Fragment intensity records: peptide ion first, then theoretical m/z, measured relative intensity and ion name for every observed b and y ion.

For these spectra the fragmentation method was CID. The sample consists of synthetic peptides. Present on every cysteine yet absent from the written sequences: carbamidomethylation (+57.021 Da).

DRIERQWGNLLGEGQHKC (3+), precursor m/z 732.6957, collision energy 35
[
MZ = 307.143, h = 10, label = y2
MZ = 444.202, h = 6, label = y3
MZ = 514.262, h = 6, label = b4
MZ = 578.286, h = 6, label = b9++
MZ = 629.282, h = 23, label = y5
MZ = 634.828, h = 64, label = b10++
MZ = 691.370, h = 16, label = b11++
MZ = 699.833, h = 6, label = y12++
MZ = 719.881, h = 10, label = b12++
MZ = 784.402, h = 26, label = b13++
MZ = 812.913, h = 19, label = b14++
MZ = 815.346, h = 10, label = y7
MZ = 841.913, h = 6, label = y14++
MZ = 876.942, h = 100, label = b15++
MZ = 928.431, h = 6, label = y8
MZ = 945.472, h = 84, label = b16++
MZ = 1009.519, h = 13, label = b17++
]

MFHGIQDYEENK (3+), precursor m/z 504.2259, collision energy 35
[
MZ = 147.113, h = 2, label = y1
MZ = 260.124, h = 3, label = y4++
MZ = 261.156, h = 22, label = y2
MZ = 279.116, h = 22, label = b2
MZ = 293.644, h = 4, label = b5++
MZ = 341.656, h = 28, label = y5++
MZ = 357.673, h = 25, label = b6++
MZ = 390.198, h = 34, label = y3
MZ = 399.169, h = 13, label = y6++
MZ = 415.187, h = 50, label = b7++
MZ = 416.175, h = 24, label = b3
MZ = 463.199, h = 20, label = y7++
MZ = 473.197, h = 10, label = b4
MZ = 496.718, h = 15, label = b8++
MZ = 519.241, h = 100, label = y4
MZ = 548.251, h = 3, label = y9++
MZ = 561.240, h = 25, label = b9++
MZ = 586.281, h = 31, label = b5
MZ = 616.781, h = 18, label = y10++
MZ = 625.761, h = 16, label = b10++
MZ = 682.304, h = 71, label = y5
MZ = 690.315, h = 70, label = y11++
MZ = 714.339, h = 23, label = b6
MZ = 797.331, h = 96, label = y6
MZ = 829.366, h = 32, label = b7
MZ = 925.390, h = 4, label = y7
MZ = 992.429, h = 5, label = b8
MZ = 1121.472, h = 1, label = b9
]

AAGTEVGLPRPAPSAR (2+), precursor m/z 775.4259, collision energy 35
[
MZ = 301.151, h = 3, label = b4
MZ = 333.188, h = 1, label = y3
MZ = 426.246, h = 17, label = y8++
MZ = 430.241, h = 15, label = y4
MZ = 476.764, h = 3, label = b10++
MZ = 482.788, h = 7, label = y9++
MZ = 501.278, h = 6, label = y5
MZ = 511.299, h = 23, label = y10++
MZ = 525.291, h = 5, label = b11++
MZ = 529.262, h = 7, label = b6
MZ = 560.809, h = 100, label = b12++
MZ = 586.283, h = 10, label = b7
MZ = 598.331, h = 62, label = y6
MZ = 609.336, h = 1, label = b13++
MZ = 625.354, h = 13, label = y12++
MZ = 652.852, h = 8, label = b14++
MZ = 675.878, h = 9, label = y13++
MZ = 688.370, h = 8, label = b15++
MZ = 699.367, h = 10, label = b8
MZ = 704.389, h = 32, label = y14++
MZ = 739.907, h = 25, label = y15++
MZ = 754.432, h = 31, label = y7
MZ = 796.420, h = 3, label = b9
MZ = 851.485, h = 14, label = y8
MZ = 952.521, h = 34, label = b10
MZ = 964.569, h = 10, label = y9
MZ = 1021.590, h = 7, label = y10
MZ = 1049.574, h = 3, label = b11
MZ = 1120.659, h = 17, label = y11
MZ = 1217.664, h = 1, label = b13
MZ = 1304.696, h = 8, label = b14
MZ = 1375.733, h = 39, label = b15
]